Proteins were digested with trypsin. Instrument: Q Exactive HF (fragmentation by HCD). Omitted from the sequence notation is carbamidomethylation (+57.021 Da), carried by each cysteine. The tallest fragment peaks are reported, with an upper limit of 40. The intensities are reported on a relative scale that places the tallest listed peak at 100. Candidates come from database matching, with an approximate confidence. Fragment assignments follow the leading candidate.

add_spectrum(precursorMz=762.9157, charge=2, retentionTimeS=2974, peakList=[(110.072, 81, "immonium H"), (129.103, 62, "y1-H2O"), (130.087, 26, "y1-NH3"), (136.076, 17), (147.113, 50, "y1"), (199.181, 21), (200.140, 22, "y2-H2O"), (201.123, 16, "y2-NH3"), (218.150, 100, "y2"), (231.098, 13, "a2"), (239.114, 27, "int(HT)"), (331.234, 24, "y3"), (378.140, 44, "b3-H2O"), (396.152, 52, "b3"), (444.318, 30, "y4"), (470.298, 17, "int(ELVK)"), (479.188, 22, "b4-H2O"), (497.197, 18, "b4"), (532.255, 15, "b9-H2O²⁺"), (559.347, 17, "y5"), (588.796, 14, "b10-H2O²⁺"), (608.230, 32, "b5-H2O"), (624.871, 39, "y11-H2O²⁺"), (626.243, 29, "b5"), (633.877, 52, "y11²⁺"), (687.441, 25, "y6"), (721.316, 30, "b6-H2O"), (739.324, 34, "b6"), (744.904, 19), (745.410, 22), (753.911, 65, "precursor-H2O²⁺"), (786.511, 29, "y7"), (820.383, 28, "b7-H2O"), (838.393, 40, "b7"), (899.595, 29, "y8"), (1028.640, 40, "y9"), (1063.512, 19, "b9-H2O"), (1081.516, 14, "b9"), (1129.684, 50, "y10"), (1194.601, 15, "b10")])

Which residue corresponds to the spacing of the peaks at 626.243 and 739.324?
The distance between the peaks is 113.081, which fits the residue mass of leucine or isoleucine (L/I), 113.084.

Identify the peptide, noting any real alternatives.
EEHTELVKDLIAK
P(correct): 99%
Lower-ranked matches: none close

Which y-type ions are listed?
y1, y2, y3, y4, y5, y6, y7, y8, y9, y10 and y11.

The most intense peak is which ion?
The peak at m/z 218.150 belongs to y2, i.e. the last 2 residues (AK), charge 1+.

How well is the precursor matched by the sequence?
m/z (calc) = 762.9170; error = -1.8 ppm.